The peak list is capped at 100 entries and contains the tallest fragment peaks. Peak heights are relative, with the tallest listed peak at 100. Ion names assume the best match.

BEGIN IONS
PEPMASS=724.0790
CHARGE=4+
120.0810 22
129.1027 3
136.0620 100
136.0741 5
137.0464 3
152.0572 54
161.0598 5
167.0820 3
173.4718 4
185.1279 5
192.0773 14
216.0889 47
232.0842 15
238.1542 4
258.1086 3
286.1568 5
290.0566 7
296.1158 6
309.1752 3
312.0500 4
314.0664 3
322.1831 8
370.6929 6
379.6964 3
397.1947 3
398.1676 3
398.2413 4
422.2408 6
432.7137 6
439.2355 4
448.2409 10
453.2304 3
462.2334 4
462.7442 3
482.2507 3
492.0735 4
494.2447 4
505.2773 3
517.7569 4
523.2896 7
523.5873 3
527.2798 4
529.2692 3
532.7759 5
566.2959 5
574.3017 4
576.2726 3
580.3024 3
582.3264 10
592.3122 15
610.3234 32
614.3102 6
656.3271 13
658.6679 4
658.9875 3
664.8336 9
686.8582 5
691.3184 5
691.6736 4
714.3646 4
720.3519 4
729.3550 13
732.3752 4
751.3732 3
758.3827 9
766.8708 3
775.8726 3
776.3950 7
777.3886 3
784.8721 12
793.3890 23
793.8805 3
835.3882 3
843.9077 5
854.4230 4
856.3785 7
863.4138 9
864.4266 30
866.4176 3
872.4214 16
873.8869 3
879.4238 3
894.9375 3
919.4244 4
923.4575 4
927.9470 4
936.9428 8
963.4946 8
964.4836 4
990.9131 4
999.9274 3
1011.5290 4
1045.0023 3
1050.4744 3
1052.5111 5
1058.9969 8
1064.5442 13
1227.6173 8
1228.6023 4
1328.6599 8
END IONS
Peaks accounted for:
* 185.1279 = y1
* 398.2413 = y3
* 527.2798 = y4
* 656.3271 = y5
* 793.3890 = y6
* 397.1947 = y6++
* 864.4266 = y7
* 432.7137 = y7++
* 963.4946 = y8
* 482.2507 = y8++
* 1064.5442 = y9
* 532.7759 = y9++
* 1227.6173 = y10
* 614.3102 = y10++
* 1328.6599 = y11
* 664.8336 = y11++
* 729.3550 = y12++
* 843.9077 = y14++
* 872.4214 = y15++
* 936.9428 = y16++
* 238.1542 = b2
* 422.2408 = b4
* 523.2896 = b5
* 610.3234 = b6
* 720.3519 = y12-H2O++
* 835.3882 = y14-NH3++
* 863.4138 = y15-H2O++
* 927.9470 = y16-H2O++
* 505.2773 = b5-H2O
* 592.3122 = b6-H2O
* 776.3950 = b8-H3PO4
* 923.4575 = b9-H3PO4
* 462.2334 = b9-H3PO4++
* 1052.5111 = b10-H3PO4
* 784.8721 = b15-H3PO4++
* 582.3264 = a6
* 258.1086 = int(QE)
* 120.0810 = imm(F)
* 136.0741 = imm(Y)
* 777.3886 = b8-H3PO4 isotope
* 964.4836 = y8 isotope
* 1228.6023 = y10 isotope
ID: R[Label:13C(6)15N(4)]APSTSPS[Phospho]FEGTQETYTVAHEENVR[Label:13C(6)15N(4)]
Reliability: leaning
Alternatives: R[Label:13C(6)15N(4)]APSTS[Phospho]PSFEGTQETYTVAHEENVR[Label:13C(6)15N(4)], doubtful
Same sequence; the site is what is uncertain.
Protein: MAPK regulated corepressor interacting protein 2 (MCRIP2, Q9BUT9)
Protein positions: 75-99
Taxon: Homo sapiens
Neutral mass: 2892.287 Da

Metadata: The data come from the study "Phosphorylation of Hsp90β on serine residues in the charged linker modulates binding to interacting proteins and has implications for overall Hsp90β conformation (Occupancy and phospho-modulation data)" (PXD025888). Sample: Homo sapiens. Instrument of acquisition: Orbitrap Fusion.